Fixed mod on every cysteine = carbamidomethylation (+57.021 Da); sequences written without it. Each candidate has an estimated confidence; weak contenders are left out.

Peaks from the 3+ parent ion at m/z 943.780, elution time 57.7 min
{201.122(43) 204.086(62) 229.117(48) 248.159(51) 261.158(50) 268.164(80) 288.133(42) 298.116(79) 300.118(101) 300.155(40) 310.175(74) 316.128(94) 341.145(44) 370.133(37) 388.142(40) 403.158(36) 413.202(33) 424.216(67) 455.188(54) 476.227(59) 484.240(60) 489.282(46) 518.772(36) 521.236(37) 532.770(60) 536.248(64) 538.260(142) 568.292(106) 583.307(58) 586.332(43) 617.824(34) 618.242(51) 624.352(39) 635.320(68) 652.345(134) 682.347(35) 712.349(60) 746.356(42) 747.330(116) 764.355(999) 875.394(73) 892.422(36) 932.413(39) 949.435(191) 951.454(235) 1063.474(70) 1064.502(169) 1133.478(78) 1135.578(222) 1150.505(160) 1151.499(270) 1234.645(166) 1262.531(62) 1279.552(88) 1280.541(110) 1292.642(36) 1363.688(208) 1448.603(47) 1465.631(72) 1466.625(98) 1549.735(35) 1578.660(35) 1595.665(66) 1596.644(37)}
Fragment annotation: 201.12 = int(IS), 229.12 = int(DI), 288.13 = int(EW-CO), 298.12 = int(EW-H2O), 300.12 = int(PSD), 310.18 = y2, 316.13 = int(EW), 341.15 = int(PEN), 388.14 = int(ESNG), 403.16 = int(WES), 413.20 = int(PSDI), 424.22 = y3, 455.19 = int(PENN), 521.24 = y4-NH3, 538.26 = y4, 747.33 = y6-NH3, 764.36 = y6, 875.39 = y7-NH3, 932.41 = y8-NH3, 949.44 = y8, 1063.47 = y9, 1133.48 = y10-NH3, 1150.51 = y10, 1262.53 = y11-NH3, 1279.55 = y11, 1448.60 = y12-NH3, 1465.63 = y12, 1466.63 = y12 iso1
Possible identities:
1. (ac)-VKGFYPSDISVEWESNGQPENNYK	high, 90%
Theoretical neutral mass: 2828.2930 Da
Share of listed intensity explained: 51%
Bonds covered: 9 of 23
From protein: Immunoglobulin heavy constant gamma 2 (IGHG2, P01859)
Position in protein: 248-271
Taxon: Homo sapiens
Residues the ladder does not order: V1-E12, G17-Q18, P19-E20, Y23-K24

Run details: Biological source: Homo sapiens. Recorded for this sample: material: serum antibodies; clinical group: pemphigus; extract: desmoglein affinity-purified (bound) fraction; method: LC-MS/MS, Q Exactive Plus. Fragmentation used: HCD.